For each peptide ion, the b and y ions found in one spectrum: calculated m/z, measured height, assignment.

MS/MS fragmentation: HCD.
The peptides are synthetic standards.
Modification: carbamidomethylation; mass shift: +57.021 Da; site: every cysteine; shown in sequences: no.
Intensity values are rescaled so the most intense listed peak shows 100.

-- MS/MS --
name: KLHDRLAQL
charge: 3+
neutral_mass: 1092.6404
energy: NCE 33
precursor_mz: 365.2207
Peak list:
132.102 100.0 y1
190.126 3.8 b3^2
242.186 12.7 b2
260.160 0.8 y2
325.690 29.6 b5^2
331.198 1.0 y3
379.245 5.1 b3
382.232 22.9 b6^2
417.751 70.5 b7^2
481.780 11.8 b8^2
483.280 1.5 y8^2
494.272 24.8 b4
650.373 8.3 b5
715.410 1.9 y6
763.457 4.1 b6

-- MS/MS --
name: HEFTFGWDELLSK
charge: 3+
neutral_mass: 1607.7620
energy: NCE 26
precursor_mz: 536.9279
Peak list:
147.113 22.0 y1
234.145 23.8 y2
267.109 12.3 b2
347.229 20.1 y3
414.177 8.7 b3
445.735 18.4 y7^2
460.313 14.5 y4
515.225 48.3 b4
589.356 34.0 y5
662.293 26.6 b5
704.383 100.0 y6
719.315 72.5 b6
890.462 16.2 y7
905.394 10.4 b7
947.483 30.4 y8

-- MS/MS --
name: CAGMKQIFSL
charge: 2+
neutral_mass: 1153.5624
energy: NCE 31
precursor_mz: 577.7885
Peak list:
132.102 30.3 y1
219.134 100.0 y2
232.075 30.4 b2
289.096 28.0 b3
338.649 4.5 b6^2
366.202 8.2 y3
395.191 5.9 b7^2
420.137 12.9 b4
468.725 3.5 b8^2
512.241 7.8 b9^2
548.232 9.7 b5
607.345 0.9 y5
676.291 35.1 b6
735.440 8.8 y6
789.375 58.8 b7
866.480 4.2 y7
923.502 17.4 y8
936.443 29.6 b8
994.539 3.3 y9
1023.475 7.0 b9

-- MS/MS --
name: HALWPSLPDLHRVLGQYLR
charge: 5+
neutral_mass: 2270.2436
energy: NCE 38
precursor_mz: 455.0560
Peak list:
175.119 47.6 y1
209.103 100.0 b2
254.637 4.2 b4^2
288.203 13.1 y2
322.187 49.7 b3
381.224 5.7 y9^3
451.266 13.2 y3
489.612 6.1 y12^3
502.804 13.2 y8^2
508.267 19.8 b4
571.333 28.4 y9^2
579.325 4.6 y4
627.875 77.1 y10^2
636.346 20.7 y5
685.389 43.1 y11^2
733.915 61.6 y12^2
749.430 16.1 y6
790.457 5.4 y13^2
833.973 15.2 y14^2
848.499 22.5 y7

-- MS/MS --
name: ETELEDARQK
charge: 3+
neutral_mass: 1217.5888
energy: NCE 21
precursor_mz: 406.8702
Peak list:
147.113 0.8 y1
216.140 0.5 y3^2
231.098 2.8 b2
251.658 25.4 y4^2
309.172 29.4 y5^2
373.693 87.8 y6^2
430.235 100.0 y7^2
494.757 76.6 y8^2
502.310 3.0 y4
545.280 10.7 y9^2
617.337 4.8 y5
746.379 2.4 y6

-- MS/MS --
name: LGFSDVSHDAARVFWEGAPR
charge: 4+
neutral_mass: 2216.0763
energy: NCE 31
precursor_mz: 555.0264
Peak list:
171.113 15.4 b2
175.119 1.2 y1
272.172 1.1 y2
318.181 1.2 b3
343.209 0.3 y3
400.230 7.2 y4
405.213 0.4 b4
422.203 0.3 b8^2
504.588 7.3 y13^3
520.240 0.5 b5
529.273 2.7 y5
533.599 7.5 y14^3
559.299 1.1 y9^2
566.622 8.4 y15^3
594.817 2.0 y10^2
604.964 13.3 y16^3
630.336 12.4 y11^2
633.975 57.3 y17^3
682.998 44.2 y18^3
687.849 19.1 y12^2
702.005 100.0 y19^3
715.352 3.0 y6
756.379 15.9 y13^2
799.895 34.9 y14^2
849.429 8.5 y15^2
862.421 1.6 y7
906.942 9.7 y16^2
950.458 16.7 y17^2
961.489 0.8 y8

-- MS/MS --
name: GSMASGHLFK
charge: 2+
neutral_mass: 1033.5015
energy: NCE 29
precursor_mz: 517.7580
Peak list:
145.061 29.6 b2
147.113 48.7 y1
276.101 26.7 b3
294.181 27.4 y2
347.138 14.8 b4
380.211 15.3 y7^2
407.265 10.9 y3
445.731 50.7 y8^2
489.247 39.4 y9^2
601.346 34.5 y5
688.378 92.0 y6
759.415 100.0 y7
888.403 14.7 b9
890.455 21.4 y8